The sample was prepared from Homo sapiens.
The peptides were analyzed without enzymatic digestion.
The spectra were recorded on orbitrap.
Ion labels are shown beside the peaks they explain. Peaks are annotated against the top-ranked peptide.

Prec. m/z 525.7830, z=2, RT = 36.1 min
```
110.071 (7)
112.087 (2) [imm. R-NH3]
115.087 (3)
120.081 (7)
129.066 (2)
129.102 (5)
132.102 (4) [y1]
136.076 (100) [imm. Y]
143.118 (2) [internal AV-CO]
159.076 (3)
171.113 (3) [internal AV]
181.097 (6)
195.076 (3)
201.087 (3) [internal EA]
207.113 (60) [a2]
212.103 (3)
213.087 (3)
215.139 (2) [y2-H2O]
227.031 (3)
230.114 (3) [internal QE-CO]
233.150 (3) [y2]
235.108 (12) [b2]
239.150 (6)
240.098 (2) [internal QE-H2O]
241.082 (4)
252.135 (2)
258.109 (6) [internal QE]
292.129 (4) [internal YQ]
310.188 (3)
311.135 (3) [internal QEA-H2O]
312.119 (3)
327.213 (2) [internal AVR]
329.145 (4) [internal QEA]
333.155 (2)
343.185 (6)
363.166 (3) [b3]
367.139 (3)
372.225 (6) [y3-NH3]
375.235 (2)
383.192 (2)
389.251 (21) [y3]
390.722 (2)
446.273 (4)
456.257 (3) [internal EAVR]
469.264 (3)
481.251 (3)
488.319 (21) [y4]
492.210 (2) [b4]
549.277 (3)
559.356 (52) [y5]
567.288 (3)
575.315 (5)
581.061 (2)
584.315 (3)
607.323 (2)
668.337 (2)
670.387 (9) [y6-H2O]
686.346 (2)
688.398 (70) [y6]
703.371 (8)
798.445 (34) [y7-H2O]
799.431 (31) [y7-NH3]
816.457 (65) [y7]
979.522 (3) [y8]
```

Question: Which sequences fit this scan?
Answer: {"AYQEAVRTL": 0.99}